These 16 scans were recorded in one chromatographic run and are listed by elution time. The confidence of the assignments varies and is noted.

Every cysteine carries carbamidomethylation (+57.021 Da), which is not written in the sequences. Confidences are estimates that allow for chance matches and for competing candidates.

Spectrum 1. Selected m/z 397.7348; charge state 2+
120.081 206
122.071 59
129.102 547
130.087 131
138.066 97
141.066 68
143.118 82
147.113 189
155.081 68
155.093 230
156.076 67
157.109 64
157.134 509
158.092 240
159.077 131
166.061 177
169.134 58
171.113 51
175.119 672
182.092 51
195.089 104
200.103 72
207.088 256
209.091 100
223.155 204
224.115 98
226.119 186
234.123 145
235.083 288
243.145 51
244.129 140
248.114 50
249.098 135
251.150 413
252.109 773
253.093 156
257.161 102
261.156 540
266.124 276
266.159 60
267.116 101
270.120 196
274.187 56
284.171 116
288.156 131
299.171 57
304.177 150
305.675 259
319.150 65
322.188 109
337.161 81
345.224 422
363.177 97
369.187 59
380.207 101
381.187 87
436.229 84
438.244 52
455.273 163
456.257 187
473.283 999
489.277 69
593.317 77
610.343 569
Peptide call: AIHQAVR
Assignment confidence: 90%
Close rivals: n/a
Modifications: none
Chemical formula: C34H59N13O9
Bonds covered: 5 of 6
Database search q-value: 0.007
Protein match: High frequency lysogenization protein HflD homolog (hflD, B4EVG1)
Species: Proteus mirabilis
Measured neutral mass: 793.455 Da
Residues the ladder does not order: A1-I2
What each peak is:
473.283: y4
175.119: y1
610.343: y5
157.134: a2
345.224: y3
305.675: y5^2
158.092: y1-17
456.257: y4-17
455.273: y4-18
304.177: b3-18
322.188: b3
257.161: y2-17
436.229: int(HQAV)
337.161: int(HQA)
593.317: y5-17
157.109: y1-18
299.171: int(QAV)
274.187: y2

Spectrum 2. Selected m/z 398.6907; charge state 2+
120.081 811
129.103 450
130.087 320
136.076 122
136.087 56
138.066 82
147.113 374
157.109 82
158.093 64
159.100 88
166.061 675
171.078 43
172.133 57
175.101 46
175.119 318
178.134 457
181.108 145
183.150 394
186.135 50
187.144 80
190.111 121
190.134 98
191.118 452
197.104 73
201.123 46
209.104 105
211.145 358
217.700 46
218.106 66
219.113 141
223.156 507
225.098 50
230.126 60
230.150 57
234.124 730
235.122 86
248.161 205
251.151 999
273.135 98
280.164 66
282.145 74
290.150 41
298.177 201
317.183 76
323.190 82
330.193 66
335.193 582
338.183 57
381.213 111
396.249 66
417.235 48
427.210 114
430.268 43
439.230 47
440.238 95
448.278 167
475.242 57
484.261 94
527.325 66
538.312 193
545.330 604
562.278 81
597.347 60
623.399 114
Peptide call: no confident match
Measured neutral mass: 795.367 Da

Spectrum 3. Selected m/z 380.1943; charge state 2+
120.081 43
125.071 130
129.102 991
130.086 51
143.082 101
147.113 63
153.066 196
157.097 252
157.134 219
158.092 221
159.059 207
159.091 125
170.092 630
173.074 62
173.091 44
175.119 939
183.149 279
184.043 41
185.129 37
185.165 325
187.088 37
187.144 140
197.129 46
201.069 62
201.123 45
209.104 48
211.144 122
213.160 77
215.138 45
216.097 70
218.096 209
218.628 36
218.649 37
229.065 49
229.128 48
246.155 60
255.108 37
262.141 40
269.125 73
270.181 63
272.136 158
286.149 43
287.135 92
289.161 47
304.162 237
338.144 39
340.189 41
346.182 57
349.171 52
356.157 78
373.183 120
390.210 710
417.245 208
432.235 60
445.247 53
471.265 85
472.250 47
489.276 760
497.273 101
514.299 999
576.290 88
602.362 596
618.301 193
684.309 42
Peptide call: unknown
Measured neutral mass: 758.374 Da

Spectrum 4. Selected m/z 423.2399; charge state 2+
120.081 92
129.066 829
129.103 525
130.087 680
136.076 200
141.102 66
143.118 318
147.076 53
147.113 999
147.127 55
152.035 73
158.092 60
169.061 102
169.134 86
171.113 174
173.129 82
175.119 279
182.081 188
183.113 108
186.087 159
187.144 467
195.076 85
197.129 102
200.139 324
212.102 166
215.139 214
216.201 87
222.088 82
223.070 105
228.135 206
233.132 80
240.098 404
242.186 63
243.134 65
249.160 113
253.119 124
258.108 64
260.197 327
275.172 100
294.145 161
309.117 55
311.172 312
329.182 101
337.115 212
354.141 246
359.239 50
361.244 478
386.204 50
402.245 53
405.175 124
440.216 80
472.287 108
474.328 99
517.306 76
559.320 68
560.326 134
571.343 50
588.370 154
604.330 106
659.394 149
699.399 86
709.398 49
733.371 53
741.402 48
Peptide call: EQNITIK
Assignment confidence: 85%
Close rivals: n/a
Modifications: none
Chemical formula: C36H64N10O13
Bonds covered: 5 of 6
Measured neutral mass: 844.465 Da
Residues the ladder does not order: E1-Q2
What each peak is:
147.113: y1
130.087: y1-17
129.103: y1-18
361.244: y3
240.098: b2-18
260.197: y2
311.172: int(NIT-18)
354.141: b3-18
588.370: y5
329.182: int(NIT)
474.328: y4
699.399: y6-17
258.108: b2
242.186: y2-18
571.343: y5-17

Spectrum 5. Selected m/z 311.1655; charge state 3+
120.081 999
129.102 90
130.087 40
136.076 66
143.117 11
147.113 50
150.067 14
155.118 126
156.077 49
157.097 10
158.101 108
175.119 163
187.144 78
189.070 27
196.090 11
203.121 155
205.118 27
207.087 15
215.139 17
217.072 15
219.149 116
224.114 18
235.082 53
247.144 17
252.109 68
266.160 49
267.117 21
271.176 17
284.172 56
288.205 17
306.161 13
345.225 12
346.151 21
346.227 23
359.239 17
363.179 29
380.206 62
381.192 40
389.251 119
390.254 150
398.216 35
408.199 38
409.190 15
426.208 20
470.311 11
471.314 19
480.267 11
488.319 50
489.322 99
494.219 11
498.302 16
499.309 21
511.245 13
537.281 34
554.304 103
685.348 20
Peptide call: none found
Measured neutral mass: 930.475 Da

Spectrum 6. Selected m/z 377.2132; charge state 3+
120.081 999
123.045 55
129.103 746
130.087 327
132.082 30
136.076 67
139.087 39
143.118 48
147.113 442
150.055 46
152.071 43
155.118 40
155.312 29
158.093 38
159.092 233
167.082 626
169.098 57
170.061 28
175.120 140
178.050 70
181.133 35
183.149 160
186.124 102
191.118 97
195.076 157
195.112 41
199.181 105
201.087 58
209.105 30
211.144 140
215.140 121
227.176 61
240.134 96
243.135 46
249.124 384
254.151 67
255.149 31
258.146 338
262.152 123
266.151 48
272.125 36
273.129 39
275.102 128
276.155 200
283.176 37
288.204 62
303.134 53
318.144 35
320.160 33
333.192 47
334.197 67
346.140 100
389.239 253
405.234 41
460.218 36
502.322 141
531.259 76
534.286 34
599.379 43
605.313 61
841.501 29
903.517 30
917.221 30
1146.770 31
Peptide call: unknown
Measured neutral mass: 1128.618 Da

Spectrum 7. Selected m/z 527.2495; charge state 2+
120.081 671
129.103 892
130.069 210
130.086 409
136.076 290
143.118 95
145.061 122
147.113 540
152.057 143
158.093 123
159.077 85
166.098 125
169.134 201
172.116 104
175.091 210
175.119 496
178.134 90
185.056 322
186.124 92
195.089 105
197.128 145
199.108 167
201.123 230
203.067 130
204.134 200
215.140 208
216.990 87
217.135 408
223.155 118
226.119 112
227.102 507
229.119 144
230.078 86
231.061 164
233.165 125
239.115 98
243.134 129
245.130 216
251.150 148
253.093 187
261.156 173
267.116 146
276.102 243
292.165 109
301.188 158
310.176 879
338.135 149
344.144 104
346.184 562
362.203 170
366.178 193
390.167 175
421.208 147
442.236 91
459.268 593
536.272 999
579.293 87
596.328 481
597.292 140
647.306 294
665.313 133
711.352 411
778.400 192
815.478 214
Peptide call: no peptide assigned
Measured neutral mass: 1052.484 Da

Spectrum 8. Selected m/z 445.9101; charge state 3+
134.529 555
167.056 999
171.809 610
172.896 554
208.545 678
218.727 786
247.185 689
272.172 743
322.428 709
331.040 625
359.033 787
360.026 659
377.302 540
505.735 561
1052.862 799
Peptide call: EYFNRAILGPR
Assignment confidence: 35%
Close rivals: n/a
Measured neutral mass: 1334.708 Da
What each peak is:
272.172: y2

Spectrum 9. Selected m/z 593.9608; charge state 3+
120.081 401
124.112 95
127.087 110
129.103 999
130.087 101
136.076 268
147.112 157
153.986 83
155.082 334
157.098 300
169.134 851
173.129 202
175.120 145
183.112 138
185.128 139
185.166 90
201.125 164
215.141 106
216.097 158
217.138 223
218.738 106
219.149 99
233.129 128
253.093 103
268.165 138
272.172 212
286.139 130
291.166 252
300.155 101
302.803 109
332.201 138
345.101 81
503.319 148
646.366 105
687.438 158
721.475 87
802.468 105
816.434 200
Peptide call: unknown
Measured neutral mass: 1778.861 Da

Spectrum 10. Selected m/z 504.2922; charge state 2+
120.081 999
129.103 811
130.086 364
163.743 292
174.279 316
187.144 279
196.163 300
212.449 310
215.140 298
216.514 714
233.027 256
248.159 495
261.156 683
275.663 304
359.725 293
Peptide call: LTFLGIDTK
Assignment confidence: 45%
Close rivals: n/a
Measured neutral mass: 1006.570 Da
What each peak is:
120.081: imm(F)
129.103: y1-18
248.159: y2
130.086: y1-17
215.140: b2
187.144: a2

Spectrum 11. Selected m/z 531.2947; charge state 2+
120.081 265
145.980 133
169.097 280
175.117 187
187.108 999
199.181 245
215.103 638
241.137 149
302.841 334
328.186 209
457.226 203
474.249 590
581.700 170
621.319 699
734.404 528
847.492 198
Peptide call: DVILFPAMR
Assignment confidence: 90%
Close rivals: n/a
Modifications: none
Chemical formula: C49H80N12O12S
Bonds covered: 5 of 8
Measured neutral mass: 1060.575 Da
Residues the ladder does not order: D1-V2, P6-M8
What each peak is:
187.108: a2
621.319: y5
215.103: b2
474.249: y4
734.404: y6
169.097: int(PA)
120.081: imm(F)
328.186: b3
457.226: y4-17
847.492: y7
175.117: y1

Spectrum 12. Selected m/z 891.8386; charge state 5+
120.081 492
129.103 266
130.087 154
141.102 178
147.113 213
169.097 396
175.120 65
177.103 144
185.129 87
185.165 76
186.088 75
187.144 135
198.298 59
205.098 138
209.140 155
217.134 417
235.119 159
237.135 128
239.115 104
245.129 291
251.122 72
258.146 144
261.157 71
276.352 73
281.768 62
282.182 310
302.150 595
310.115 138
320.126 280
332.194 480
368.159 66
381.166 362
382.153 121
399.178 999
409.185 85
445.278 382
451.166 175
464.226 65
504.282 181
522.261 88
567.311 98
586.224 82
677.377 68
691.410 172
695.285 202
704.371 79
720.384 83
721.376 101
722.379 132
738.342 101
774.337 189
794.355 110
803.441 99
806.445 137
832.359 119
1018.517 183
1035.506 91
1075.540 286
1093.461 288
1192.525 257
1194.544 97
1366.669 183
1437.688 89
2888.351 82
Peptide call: no reliable match
Measured neutral mass: 4454.157 Da

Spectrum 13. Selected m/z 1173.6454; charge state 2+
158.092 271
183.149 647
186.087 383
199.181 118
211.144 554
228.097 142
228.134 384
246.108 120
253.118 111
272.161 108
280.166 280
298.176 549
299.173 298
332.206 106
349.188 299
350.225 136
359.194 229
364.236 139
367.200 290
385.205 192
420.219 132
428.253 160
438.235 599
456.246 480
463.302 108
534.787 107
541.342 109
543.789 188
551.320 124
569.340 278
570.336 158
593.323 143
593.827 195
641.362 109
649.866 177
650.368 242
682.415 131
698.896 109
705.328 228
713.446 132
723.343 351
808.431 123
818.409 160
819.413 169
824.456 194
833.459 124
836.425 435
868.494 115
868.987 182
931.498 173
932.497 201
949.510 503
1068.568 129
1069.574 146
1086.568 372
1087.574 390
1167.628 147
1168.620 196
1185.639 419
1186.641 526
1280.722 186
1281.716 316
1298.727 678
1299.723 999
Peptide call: not identified
Measured neutral mass: 2345.276 Da

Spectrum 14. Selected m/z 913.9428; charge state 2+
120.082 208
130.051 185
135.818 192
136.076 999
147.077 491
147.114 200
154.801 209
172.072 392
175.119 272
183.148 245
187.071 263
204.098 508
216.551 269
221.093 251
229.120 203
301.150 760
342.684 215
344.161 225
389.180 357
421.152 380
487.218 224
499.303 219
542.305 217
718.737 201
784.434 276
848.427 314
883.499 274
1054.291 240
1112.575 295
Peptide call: none found
Measured neutral mass: 1825.871 Da

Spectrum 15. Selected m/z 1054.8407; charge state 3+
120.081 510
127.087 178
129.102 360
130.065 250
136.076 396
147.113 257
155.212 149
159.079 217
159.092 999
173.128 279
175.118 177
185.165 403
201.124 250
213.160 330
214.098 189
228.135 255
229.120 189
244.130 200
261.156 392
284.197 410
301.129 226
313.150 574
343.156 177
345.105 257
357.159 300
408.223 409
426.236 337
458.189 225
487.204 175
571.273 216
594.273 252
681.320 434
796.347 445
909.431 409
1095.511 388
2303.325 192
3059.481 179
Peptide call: VTPMQNWNLLDNDLLNWWIDSGEFNK
Assignment confidence: 90%
Close rivals: n/a
Modifications: none
Chemical formula: C144H208N36O43S
Bonds covered: 8 of 25
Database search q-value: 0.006
Protein match: GntR-family transcriptional regulator (PMI3047, B4F0D0)
Species: Proteus mirabilis
Measured neutral mass: 3161.500 Da
Residues the ladder does not order: V1-T2, P3-W17, S21-E23
What each peak is:
159.092: imm(W)
120.081: imm(F)
796.347: y7
681.320: y6
408.223: y3
909.431: y8
261.156: y2
1095.511: y9
129.102: y1-18
357.159: int(PMQ)
173.128: a2
345.105: int(DND)
147.113: y1
228.135: int(NL)
201.124: b2
301.129: int(NW)
458.189: int(LDND)
244.130: y2-17
229.120: int(LD)

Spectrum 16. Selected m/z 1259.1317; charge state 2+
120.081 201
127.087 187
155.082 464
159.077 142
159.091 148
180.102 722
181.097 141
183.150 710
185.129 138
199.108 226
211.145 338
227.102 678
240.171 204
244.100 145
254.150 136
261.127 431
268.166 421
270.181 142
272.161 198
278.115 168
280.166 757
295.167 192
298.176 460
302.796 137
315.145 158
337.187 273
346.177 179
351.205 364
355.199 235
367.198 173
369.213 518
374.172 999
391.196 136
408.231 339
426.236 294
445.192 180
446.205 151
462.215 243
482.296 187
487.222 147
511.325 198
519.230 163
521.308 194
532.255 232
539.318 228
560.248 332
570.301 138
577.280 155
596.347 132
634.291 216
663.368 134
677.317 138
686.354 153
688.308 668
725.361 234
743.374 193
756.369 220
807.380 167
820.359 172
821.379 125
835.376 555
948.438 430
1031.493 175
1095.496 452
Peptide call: not identified
Measured neutral mass: 2516.249 Da

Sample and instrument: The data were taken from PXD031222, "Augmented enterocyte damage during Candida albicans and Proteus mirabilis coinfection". Species listed for the study: Candida albicans and Proteus mirabilis HI4320. Sample conditions: strain: HI4320; medium: KBM cell culture medium; treatment: none (unconditioned medium); time: 5 h. Proteins were cut into peptides with trypsin. The measurements were made on Q Exactive HF.